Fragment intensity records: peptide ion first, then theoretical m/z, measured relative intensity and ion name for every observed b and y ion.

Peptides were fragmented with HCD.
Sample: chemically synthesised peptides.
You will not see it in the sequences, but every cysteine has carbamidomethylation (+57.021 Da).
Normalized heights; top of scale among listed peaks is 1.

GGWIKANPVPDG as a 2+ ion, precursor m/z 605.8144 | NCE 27
191.07 (0.01) <y2>, 288.12 (1.00) <y3>, 301.13 (0.04) <b3>, 364.20 (0.01) <b7++>, 412.72 (0.10) <b8++>, 414.21 (0.02) <b4>,
542.31 (0.01) <b5>, 613.35 (0.03) <b6>, 727.39 (0.21) <b7>, 797.42 (0.02) <y8>, 824.44 (0.01) <b8>, 923.51 (0.44) <b9>

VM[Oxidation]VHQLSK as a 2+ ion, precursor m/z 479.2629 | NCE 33
147.11 (0.49) <y1>, 234.14 (0.51) <y2>, 247.11 (0.56) <b2>, 306.15 (0.08) <b5++>, 306.68 (0.18) <y5++>, 346.18 (0.08) <b3>,
347.23 (0.19) <y3>, 356.21 (0.14) <y6++>, 406.21 (0.02) <b7++>, 429.73 (0.66) <y7++>, 475.29 (0.40) <y4>, 483.24 (0.16) <b4>,
611.30 (0.22) <b5>, 612.35 (0.90) <y5>, 711.41 (1.00) <y6>, 724.38 (0.18) <b6>, 811.41 (0.05) <b7>, 858.45 (0.22) <y7>

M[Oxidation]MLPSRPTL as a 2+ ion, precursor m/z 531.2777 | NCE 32
132.10 (0.02) <y1>, 279.08 (0.22) <b2>, 330.20 (0.02) <y3>, 335.70 (0.05) <y6++>, 392.17 (0.25) <b3>, 573.34 (0.04) <y5>,
670.39 (1.00) <y6>, 783.47 (0.24) <y7>, 914.51 (0.05) <y8>

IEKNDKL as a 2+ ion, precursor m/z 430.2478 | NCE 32
132.10 (0.18) <y1>, 243.13 (0.32) <b2>, 260.20 (0.26) <y2>, 309.18 (0.10) <y5++>, 364.70 (0.21) <b6++>, 373.71 (0.26) <y6++>,
375.22 (0.16) <y3>, 489.27 (0.39) <y4>, 617.36 (0.86) <y5>, 728.39 (0.30) <b6>, 746.40 (1.00) <y6>

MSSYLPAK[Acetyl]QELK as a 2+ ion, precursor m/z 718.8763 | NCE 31
147.11 (0.01) <y1>, 219.08 (0.05) <b2>, 260.20 (0.02) <y2>, 306.11 (0.04) <b3>, 389.24 (0.01) <y3>, 428.25 (0.11) <y7++>,
469.18 (0.03) <b4>, 484.79 (0.02) <y8++>, 517.30 (0.04) <y4>, 582.26 (0.02) <b5>, 687.40 (0.05) <y5>, 758.44 (0.04) <y6>,
855.49 (1.00) <y7>, 968.58 (0.14) <y8>, 1131.64 (0.04) <y9>, 1218.67 (0.05) <y10>, 1305.70 (0.03) <y11>

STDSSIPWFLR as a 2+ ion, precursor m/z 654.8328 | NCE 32
175.12 (0.14) <y1>, 189.09 (0.10) <b2>, 288.20 (0.03) <y2>, 304.11 (0.09) <b3>, 391.15 (0.03) <b4>, 478.18 (0.03) <b5>,
718.40 (1.00) <y5>, 831.49 (0.14) <y6>, 918.52 (0.13) <y7>, 1005.55 (0.13) <y8>, 1120.58 (0.15) <y9>

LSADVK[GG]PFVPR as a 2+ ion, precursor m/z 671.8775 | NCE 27
175.12 (0.02) <y1>, 201.12 (0.06) <b2>, 272.17 (0.21) <y2>, 371.24 (0.03) <y3>, 387.19 (0.11) <b4>, 429.25 (0.06) <y6++>,
478.79 (0.08) <y7++>, 486.26 (0.08) <b5>, 518.31 (0.02) <y4>, 536.30 (0.05) <y8++>, 571.82 (0.10) <y9++>, 615.36 (1.00) <y5>,
728.39 (0.21) <b6>, 857.50 (0.37) <y6>, 956.57 (0.13) <y7>, 972.51 (0.01) <b8>, 1071.58 (0.19) <b9>, 1142.63 (0.09) <y9>,
1229.66 (0.03) <y10>

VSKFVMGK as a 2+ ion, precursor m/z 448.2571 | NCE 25
147.11 (0.11) <y1>, 187.11 (0.27) <b2>, 204.13 (0.24) <y2>, 315.20 (0.06) <b3>, 335.17 (0.21) <y3>, 346.69 (0.11) <b6++>,
355.21 (0.47) <y6++>, 398.72 (1.00) <y7++>, 434.24 (0.19) <y4>, 462.27 (0.11) <b4>, 561.34 (0.08) <b5>, 581.31 (0.76) <y5>,
692.38 (0.11) <b6>, 709.41 (0.59) <y6>, 749.40 (0.06) <b7>, 796.44 (0.94) <y7>